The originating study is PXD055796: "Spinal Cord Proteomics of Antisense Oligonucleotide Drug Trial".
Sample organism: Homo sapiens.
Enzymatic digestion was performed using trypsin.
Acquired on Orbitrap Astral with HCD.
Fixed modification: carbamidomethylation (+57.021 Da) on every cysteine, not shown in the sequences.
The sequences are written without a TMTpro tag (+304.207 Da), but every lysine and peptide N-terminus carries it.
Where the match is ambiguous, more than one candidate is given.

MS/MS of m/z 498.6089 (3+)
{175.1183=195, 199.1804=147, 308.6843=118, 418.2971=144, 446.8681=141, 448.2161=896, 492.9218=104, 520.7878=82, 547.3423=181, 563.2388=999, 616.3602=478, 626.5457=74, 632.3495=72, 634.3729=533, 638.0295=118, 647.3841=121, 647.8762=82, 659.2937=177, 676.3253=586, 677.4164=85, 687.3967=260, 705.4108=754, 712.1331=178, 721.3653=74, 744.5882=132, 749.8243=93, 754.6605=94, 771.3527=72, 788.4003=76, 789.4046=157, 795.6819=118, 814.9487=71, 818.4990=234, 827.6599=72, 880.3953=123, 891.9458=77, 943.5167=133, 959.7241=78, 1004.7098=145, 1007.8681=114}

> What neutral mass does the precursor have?
With 1.00728 as the proton mass, (m/z − 1.00728) × 3 = 1492.805 Da.

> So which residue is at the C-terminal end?
R, that is, arginine.

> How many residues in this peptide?
It contains 11 residues.

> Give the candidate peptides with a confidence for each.
IESALLDGSER (99%)

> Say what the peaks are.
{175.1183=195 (y1), 199.1804=147 (unassigned), 308.6843=118 (unassigned), 418.2971=144 (b1), 446.8681=141 (unassigned), 448.2161=896 (y4), 492.9218=104 (unassigned), 520.7878=82 (unassigned), 547.3423=181 (b2), 563.2388=999 (y5), 616.3602=478 (b3-H2O), 626.5457=74 (unassigned), 632.3495=72 (unassigned), 634.3729=533 (b3), 638.0295=118 (unassigned), 647.3841=121 (unassigned), 647.8762=82 (unassigned), 659.2937=177 (y6-NH3), 676.3253=586 (y6), 677.4164=85 (a4), 687.3967=260 (b4-H2O), 705.4108=754 (b4), 712.1331=178 (unassigned), 721.3653=74 (unassigned), 744.5882=132 (unassigned), 749.8243=93 (unassigned), 754.6605=94 (unassigned), 771.3527=72 (unassigned), 788.4003=76 (unassigned), 789.4046=157 (y7), 795.6819=118 (unassigned), 814.9487=71 (unassigned), 818.4990=234 (b5), 827.6599=72 (unassigned), 880.3953=123 (unassigned), 891.9458=77 (unassigned), 943.5167=133 (unassigned), 959.7241=78 (unassigned), 1004.7098=145 (unassigned), 1007.8681=114 (unassigned)}

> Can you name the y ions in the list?
y1, y4, y5, y6 and y7.

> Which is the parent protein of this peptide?
Nidogen-2 (NID2, Q14112), residues 1210 to 1220.